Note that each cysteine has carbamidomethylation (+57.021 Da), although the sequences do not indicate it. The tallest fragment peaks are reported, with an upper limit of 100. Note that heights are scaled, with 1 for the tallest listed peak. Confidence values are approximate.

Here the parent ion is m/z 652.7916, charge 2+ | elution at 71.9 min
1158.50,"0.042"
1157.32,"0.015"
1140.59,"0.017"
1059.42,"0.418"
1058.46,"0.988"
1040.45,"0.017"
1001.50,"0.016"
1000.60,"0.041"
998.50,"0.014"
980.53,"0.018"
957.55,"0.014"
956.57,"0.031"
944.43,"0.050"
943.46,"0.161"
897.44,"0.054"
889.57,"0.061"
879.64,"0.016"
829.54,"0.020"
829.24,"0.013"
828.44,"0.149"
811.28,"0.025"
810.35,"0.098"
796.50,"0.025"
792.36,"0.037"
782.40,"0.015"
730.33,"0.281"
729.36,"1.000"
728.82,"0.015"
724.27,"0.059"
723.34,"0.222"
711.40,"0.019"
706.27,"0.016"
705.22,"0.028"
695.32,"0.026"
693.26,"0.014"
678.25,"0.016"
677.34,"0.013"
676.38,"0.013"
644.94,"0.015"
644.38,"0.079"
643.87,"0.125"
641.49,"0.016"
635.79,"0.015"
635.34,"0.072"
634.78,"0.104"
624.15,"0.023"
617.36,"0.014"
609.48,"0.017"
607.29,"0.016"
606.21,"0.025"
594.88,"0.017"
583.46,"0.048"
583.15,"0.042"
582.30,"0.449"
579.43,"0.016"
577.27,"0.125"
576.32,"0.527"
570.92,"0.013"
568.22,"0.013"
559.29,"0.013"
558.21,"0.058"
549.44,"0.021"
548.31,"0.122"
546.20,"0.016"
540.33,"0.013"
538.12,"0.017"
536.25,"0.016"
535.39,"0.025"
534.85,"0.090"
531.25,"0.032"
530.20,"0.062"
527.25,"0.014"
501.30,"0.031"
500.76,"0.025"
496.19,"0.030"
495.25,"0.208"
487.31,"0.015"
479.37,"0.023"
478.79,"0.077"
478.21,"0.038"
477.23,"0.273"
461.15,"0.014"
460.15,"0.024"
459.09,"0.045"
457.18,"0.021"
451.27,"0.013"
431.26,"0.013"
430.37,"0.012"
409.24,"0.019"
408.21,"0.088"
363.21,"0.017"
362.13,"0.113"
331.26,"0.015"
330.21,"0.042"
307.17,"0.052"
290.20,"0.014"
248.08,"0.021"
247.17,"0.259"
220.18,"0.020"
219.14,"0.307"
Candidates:
1. FVDDVFSSTCK - almost certain
Chemical formula: C57H85N13O20S
Monoisotopic mass: 1303.5755 Da
Precursor error: -5.2 ppm
Intensity explained: 79%
Protein: Attractin/MKLN-like beta-propeller domain-containing protein (AB1Y20_010419, A0AB34IQQ6)
Measured neutral mass: 1303.569 Da
Order taken from the database: F1-V2
Peak identities:
m/z 729.36: y6
m/z 1058.46: y9
m/z 576.32: b5
m/z 582.30: y5
m/z 1059.42: y9 M+1
m/z 219.14: a2
m/z 730.33: y6 M+1
m/z 477.23: b4
m/z 247.17: b2
m/z 723.34: b6
m/z 495.25: y4
m/z 943.46: y8
m/z 828.44: y7
m/z 577.27: b5 M+1
m/z 643.87: prec-H2O²⁺
m/z 548.31: a5
m/z 362.13: b3
m/z 810.35: b7
m/z 408.21: y3
m/z 724.27: b6 M+1
m/z 558.21: b5-H2O
m/z 897.44: b8
m/z 307.17: y2
m/z 944.43: y8 M+1
m/z 583.15: y5 M+1
m/z 1158.50: b10
m/z 792.36: b7-H2O
m/z 496.19: y4 M+1
m/z 695.32: a6
m/z 811.28: b7 M+1
m/z 409.24: y3 M+1
m/z 363.21: b3 M+1
m/z 829.24: y7 M+1
m/z 559.29: b5-H2O M+1

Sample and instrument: Species of origin: Prymnesium parvum. Conditions of this sample: strain: 12B1; material: lyophilized cell pellet; extract: tryptic peptides (urea/SDS lysate). Protease used: trypsin. The measurements used Orbitrap Fusion as the mass spectrometer and CID for fragmentation. Fragment masses are of low resolution, good to about 0.5 m/z.